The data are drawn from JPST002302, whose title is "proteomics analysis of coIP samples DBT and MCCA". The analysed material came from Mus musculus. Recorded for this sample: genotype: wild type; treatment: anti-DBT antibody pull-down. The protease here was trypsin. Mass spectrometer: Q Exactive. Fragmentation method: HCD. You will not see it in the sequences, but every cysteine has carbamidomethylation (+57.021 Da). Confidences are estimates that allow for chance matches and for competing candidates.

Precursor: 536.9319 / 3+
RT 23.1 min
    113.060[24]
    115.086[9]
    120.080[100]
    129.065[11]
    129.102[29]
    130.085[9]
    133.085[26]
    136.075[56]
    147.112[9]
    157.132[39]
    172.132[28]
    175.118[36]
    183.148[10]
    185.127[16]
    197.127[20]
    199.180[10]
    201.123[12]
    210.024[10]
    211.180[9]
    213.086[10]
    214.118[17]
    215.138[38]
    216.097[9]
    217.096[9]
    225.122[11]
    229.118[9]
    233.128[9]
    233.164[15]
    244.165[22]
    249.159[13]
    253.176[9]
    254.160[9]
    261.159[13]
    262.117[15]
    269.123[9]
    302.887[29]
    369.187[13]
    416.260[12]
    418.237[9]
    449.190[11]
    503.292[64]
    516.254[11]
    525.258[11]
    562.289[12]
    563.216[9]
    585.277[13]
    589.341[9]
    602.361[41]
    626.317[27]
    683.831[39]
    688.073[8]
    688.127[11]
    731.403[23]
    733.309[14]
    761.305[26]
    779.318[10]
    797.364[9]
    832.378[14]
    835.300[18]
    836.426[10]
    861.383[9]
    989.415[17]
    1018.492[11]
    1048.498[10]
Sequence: EIDQEAAVEVSQLR with a sodium ion in place of a proton (+21.982 Da) (unlocalised) (confidence 90%)
Organism: Mus musculus
Observed mass: 1607.774 Da
Annotation: y4 at 503.292, y5 at 602.361, y12^2 at 683.831, a2 at 215.138, y1 at 175.118, y11^2 at 626.317, b7-H2O at 761.305, y6 at 731.403, b9-H2O at 989.415, y3 at 416.260, y10^2 at 562.289, b2-H2O at 225.122, b7 at 779.318